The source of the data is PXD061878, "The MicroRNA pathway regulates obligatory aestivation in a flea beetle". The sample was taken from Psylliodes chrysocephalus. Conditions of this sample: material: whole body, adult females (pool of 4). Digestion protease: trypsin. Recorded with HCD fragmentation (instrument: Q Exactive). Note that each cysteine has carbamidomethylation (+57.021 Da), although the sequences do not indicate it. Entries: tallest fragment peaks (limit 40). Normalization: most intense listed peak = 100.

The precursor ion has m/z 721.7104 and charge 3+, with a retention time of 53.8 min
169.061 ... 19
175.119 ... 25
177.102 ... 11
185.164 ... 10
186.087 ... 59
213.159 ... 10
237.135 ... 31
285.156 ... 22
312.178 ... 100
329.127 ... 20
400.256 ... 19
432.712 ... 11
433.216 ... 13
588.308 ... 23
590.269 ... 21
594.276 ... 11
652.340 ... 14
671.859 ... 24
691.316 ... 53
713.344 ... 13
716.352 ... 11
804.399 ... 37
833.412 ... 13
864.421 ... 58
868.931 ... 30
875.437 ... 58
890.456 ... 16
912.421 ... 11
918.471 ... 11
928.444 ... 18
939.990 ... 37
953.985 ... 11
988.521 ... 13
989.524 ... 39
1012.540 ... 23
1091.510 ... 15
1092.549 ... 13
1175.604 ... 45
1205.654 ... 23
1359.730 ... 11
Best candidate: GQVVIRPMMYIALTYDHR - confident
PTMs: none | Formula: C97H155N27O25S2 | Calculated monoisotopic mass: 2162.1129 Da | Precursor error: -1.6 ppm | Intensity explained: 64% | Bonds covered: 11 of 17 | Protein: Dihydrolipoyllysine-residue succinyltransferase component of 2-oxoglutarate dehydrogenase complex, mitochondrial (PSYICH_LOCUS15619, A0A9P0DBL7) | Organism: Psylliodes chrysocephalus | Order taken from the database: G1-Q2, I5-M9, Y15-D16
Fragment matches:
169.061 ... 19 "b2-NH3"
175.119 ... 25 "y1"
177.102 ... 11 "n/a"
185.164 ... 10 "int VI-CO"
186.087 ... 59 "b2"
213.159 ... 10 "int VI"
237.135 ... 31 "n/a"
285.156 ... 22 "b3"
312.178 ... 100 "y2"
329.127 ... 20 "n/a"
400.256 ... 19 "n/a"
432.712 ... 11 "n/a"
433.216 ... 13 "n/a"
588.308 ... 23 "b10^2+"
590.269 ... 21 "y4"
594.276 ... 11 "n/a"
652.340 ... 14 "n/a"
671.859 ... 24 "b12-NH3^2+"
691.316 ... 53 "y5"
713.344 ... 13 "n/a"
716.352 ... 11 "n/a"
804.399 ... 37 "y6"
833.412 ... 13 "n/a"
864.421 ... 58 "n/a"
868.931 ... 30 "n/a"
875.437 ... 58 "y7"
890.456 ... 16 "y14^2+"
912.421 ... 11 "n/a"
918.471 ... 11 "n/a"
928.444 ... 18 "n/a"
939.990 ... 37 "y15^2+"
953.985 ... 11 "n/a"
988.521 ... 13 "y8"
989.524 ... 39 "y16^2+"
1012.540 ... 23 "b9"
1091.510 ... 15 "n/a"
1092.549 ... 13 "n/a"
1175.604 ... 45 "b10"
1205.654 ... 23 "n/a"
1359.730 ... 11 "b12"